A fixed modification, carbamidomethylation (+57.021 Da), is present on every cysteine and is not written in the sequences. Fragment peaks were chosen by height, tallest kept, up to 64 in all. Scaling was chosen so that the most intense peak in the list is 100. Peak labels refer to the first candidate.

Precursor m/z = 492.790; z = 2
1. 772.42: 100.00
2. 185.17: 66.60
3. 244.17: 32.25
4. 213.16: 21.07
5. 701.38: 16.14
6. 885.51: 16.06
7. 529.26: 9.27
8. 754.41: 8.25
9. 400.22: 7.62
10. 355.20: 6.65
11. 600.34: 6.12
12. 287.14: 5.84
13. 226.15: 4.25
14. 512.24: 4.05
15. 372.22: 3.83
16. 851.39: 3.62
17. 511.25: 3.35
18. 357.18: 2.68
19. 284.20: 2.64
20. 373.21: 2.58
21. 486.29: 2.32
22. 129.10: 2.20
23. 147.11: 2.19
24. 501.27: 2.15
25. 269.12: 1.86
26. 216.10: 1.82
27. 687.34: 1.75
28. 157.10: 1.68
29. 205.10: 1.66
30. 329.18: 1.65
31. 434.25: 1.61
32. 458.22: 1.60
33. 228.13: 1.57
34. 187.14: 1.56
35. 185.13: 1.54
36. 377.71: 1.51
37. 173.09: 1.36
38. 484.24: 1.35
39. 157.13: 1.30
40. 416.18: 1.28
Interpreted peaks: 147.11: y1 +K, 244.17: y2 +P, 373.21: y3 +E, 486.29: y4 +L, 600.34: y5 +N, 701.38: y6 +T, 772.42: y7 +A, 885.51: y8 +I, 213.16: b2 +VI, 284.20: b3 +A, 129.10: y1-H2O, 226.15: y2-H2O, 355.20: y3-H2O, 754.41: y7-H2O, 377.71: y7-H2O^2, 434.25: y8-H2O^2, 185.17: a2, 157.13: internal IA-CO, 173.09: internal AT, 185.13: internal IA, 216.10: internal TN, 228.13: internal NL, 269.12: internal ATN-H2O, 287.14: internal ATN, 329.18: internal TNL, 357.18: internal NLE, 400.22: internal IATN, 458.22: internal TNLE
ID: VIATNLEPK (prob. 99%)
Explained intensity: 90%
Bond coverage: 8 of 8
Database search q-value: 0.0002
Protein match: HBS1-like protein (LOC113492864, A0A7E5VDL7)
Position in protein: 175-183
Species: Trichoplusia ni

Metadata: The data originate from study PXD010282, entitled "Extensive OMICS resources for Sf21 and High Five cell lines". Species listed for the study: Spodoptera frugiperda and Trichoplusia ni. Sample details: strain: High Five; material: cells; extract: tryptic peptides, high pH reversed-phase prefractionated; method: MaxQuant Andromeda peak list, HCD FTMS. Enzyme: trypsin. Charge deconvolution was applied to those fragments whose charge was readable.